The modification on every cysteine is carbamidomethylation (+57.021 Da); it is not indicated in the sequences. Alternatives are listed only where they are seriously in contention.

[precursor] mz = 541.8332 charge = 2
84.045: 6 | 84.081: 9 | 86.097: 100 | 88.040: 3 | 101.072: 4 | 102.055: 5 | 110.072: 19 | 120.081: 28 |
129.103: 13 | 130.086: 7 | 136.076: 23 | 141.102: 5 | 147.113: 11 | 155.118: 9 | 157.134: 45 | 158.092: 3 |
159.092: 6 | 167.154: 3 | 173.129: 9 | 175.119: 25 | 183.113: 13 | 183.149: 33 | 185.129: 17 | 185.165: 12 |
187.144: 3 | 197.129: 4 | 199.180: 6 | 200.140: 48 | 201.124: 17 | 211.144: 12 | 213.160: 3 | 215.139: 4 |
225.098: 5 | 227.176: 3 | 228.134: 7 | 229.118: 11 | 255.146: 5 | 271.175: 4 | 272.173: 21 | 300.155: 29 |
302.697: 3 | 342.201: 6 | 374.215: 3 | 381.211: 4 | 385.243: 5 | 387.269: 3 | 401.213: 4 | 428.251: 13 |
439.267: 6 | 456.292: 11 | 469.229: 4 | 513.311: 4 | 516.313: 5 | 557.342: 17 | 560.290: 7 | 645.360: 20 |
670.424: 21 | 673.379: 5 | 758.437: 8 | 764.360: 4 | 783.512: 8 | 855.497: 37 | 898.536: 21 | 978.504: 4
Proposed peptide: AIDILTPALR [99%]
PTMs: none; Monoisotopic mass: 1081.6495 Da; Mass error: +2.1 ppm; Bond coverage: 6 of 9; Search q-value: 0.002; Source protein: Transcription-associated protein 1 (trr-1, G5EEV2); Precursor neutral mass: 1081.652 Da; Order not shown by the fragments: A1-I2, P7-L9
Peak assignments:
| m/z | ion |
|---|---|
| 175.119 | y1 |
| 456.292 | y4 |
| 557.342 | y5 |
| 670.424 | y6 |
| 783.512 | y7 |
| 898.536 | y8 |
| 185.129 | b2 |
| 300.155 | b3 |
| 158.092 | y1-NH3 |
| 271.175 | y2-NH3 |
| 439.267 | y4-NH3 |
| 157.134 | a2 |
| 342.201 | internal-IDI |
| 86.097 | imm. L/I |
| 88.040 | imm. D |

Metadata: Species listed for the study: Caenorhabditis elegans and Homo sapiens. Cleavage enzyme: trypsin. The spectra come from Q Exactive HF, and fragmentation was by HCD.